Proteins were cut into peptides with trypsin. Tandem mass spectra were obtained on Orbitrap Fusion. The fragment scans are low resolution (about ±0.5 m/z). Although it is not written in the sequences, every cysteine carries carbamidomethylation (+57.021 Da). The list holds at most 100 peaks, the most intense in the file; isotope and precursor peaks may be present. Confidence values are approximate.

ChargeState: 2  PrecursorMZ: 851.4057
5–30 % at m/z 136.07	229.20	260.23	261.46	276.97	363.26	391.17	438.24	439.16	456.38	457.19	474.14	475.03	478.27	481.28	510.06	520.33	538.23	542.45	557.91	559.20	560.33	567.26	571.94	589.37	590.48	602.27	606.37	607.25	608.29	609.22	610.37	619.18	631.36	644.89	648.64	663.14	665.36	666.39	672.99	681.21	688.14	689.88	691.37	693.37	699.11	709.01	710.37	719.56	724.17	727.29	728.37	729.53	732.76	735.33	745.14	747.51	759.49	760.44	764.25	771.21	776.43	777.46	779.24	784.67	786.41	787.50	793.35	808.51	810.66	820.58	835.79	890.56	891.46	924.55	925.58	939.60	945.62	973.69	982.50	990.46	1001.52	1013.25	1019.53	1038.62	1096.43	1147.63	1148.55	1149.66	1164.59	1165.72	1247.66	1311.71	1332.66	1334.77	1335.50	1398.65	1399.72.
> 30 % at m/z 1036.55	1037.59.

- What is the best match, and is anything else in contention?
  * VGM[+15.9949]SM[+15.9949]QPYGIQSMLK, 99%

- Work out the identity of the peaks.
  y2 260.23, y4 478.27, y5 606.37, y6 719.56, y7 776.43, y8 939.60, y9 1036.55, y10 1164.59, y11 1311.71, y12 1398.65, b5 538.23, b6 666.39, b10 1096.43, y5-NH3 589.37, y7-NH3 759.49, y9-NH3 1019.53, y10-NH3 1147.63, b5-H2O 520.33, a4 363.26, a7 735.33, b4 or y3 391.17, imm. Y 136.07, y5 M+1 607.25, y9 M+1 1037.59, y10-NH3 M+1 1148.55